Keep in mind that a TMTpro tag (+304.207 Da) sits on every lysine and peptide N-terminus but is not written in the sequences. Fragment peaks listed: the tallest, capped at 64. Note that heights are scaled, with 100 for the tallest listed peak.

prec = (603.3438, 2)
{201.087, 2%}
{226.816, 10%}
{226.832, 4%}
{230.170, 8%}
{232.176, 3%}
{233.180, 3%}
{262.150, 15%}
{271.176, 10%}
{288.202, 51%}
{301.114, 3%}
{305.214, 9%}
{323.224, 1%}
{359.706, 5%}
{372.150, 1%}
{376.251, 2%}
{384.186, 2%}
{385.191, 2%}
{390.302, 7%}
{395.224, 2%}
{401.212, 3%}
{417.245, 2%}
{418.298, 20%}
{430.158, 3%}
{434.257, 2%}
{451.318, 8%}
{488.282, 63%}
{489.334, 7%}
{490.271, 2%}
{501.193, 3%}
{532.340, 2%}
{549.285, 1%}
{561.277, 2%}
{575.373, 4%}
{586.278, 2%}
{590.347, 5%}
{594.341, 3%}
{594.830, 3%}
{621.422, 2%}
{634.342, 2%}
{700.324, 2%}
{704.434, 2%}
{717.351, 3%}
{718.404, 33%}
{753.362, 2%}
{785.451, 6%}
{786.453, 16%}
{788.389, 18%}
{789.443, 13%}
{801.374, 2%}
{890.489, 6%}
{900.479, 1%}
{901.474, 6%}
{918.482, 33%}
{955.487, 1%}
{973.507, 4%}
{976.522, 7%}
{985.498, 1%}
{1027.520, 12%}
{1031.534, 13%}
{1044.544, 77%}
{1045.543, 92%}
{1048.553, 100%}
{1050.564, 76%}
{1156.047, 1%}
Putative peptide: IANDAELR
Chance of being right: 0.98
Mass error: -0.5 ppm
Matched intensity: 36%
Bond coverage: 5 of 7
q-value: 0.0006
Measured neutral mass: 1204.673 Da
Interpreted peaks: 271.176: y2-NH3 | 288.202: y2 | 301.114: internal AND | 305.214: whole tag | 372.150: internal ANDA | 390.302: a1 | 417.245: y3 | 418.298: b1 | 430.158: internal NDAE | 488.282: y4 | 489.334: b2 | 586.278: y5-NH3 | 594.341: p-H2O++ | 594.830: p-NH3++ | 700.324: y6-NH3 | 717.351: y6 | 718.404: b4 | 788.389: y7 | 789.443: b5 | 890.489: a6 | 900.479: b6-H2O | 918.482: b6

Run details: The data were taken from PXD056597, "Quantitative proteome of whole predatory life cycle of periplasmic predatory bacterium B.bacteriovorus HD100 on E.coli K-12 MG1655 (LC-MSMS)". The sample was obtained from Bdellovibrio bacteriovorus HD100. The digest was prepared with trypsin. Mass spectrometer used: Orbitrap Fusion Lumos.